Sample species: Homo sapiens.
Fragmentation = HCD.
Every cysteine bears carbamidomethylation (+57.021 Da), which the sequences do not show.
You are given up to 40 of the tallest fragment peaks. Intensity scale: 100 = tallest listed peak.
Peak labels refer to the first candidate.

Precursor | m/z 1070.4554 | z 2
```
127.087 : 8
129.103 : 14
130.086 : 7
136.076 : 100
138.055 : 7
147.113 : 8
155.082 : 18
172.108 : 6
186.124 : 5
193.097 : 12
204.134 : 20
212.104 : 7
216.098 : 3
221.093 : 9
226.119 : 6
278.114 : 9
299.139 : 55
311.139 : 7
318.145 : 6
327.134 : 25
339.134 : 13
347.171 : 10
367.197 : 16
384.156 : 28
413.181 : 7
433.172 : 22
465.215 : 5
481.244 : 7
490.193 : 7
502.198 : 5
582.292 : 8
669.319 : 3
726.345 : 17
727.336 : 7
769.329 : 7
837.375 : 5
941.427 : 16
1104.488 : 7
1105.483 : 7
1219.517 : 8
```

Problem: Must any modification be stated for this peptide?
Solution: No, none to report.

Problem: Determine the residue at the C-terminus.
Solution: Lysine, symbol K.

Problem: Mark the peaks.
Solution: 147.113 y1 +K | 204.134 y2 +G | 367.197 y3 +Y | 481.244 y4 +N | 582.292 y5 +T | 669.319 y6 +S | 726.345 y7 +G | 941.427 y9 +SQ | 1104.488 y10 +Y | 1219.517 y11 +D | 327.134 b2 +YY | 384.156 b3 +G | 129.103 y1-H2O | 130.086 y1-NH3 | 186.124 y2-H2O | 837.375 y8-NH3 | 299.139 a2 | 127.087 int. GP-CO | 155.082 int. GP | 193.097 int. YG-CO | 212.104 int. GPG | 216.098 int. SQ | 221.093 int. YG | 278.114 int. NY | 318.145 int. YGP | 433.172 int. PGYD | 136.076 imm(Y) | 1105.483 y10 M+1

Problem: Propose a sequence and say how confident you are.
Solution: YYGYGPGYDYSQGSTNYGK
ID confidence: 99%
Alternative assignments: none in contention

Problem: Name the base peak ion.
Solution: For m/z 136.076, the assignment is imm(Y): the immonium ion of tyrosine.